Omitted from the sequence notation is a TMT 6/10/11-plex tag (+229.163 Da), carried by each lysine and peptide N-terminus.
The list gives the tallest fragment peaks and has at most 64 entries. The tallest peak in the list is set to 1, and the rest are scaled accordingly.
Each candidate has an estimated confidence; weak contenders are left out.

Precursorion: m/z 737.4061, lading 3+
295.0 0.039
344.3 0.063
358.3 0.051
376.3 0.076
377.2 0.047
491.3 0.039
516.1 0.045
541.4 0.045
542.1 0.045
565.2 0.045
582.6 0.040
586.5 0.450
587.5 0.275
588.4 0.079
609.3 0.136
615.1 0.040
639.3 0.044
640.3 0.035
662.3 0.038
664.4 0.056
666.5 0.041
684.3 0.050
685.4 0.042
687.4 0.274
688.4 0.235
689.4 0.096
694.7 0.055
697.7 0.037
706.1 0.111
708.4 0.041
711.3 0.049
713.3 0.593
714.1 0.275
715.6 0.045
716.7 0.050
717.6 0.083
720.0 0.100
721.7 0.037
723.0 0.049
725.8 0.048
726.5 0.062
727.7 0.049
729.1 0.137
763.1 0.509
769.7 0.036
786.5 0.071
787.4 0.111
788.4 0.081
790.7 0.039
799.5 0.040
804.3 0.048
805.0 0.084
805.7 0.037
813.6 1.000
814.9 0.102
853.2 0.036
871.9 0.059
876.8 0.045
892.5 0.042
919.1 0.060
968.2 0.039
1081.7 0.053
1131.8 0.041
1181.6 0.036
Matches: {"QPNDPGEITNEVTPIK": 0.99}
Formula: C91[13C]8H162N22[15N]2O32
Monoisotopic mass: 2209.1996 Da
Cleavages seen: 7 of 15
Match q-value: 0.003
Order taken from the database: Q1-D4, G6-T9, N10-E11, P14-I15
Peak annotations: 376.3 -> y1 | 586.5 -> y3 | 684.3 -> b4 | 687.4 -> y4 | 713.3 -> b11^2+ | 715.6 -> y11^2+ | 786.5 -> y5 | 1181.6 -> b9

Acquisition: Proteins were proteolysed with trypsin. Note that the data were acquired on Orbitrap Fusion Lumos with CID fragmentation. Fragment masses are of low resolution, good to about 0.5 m/z.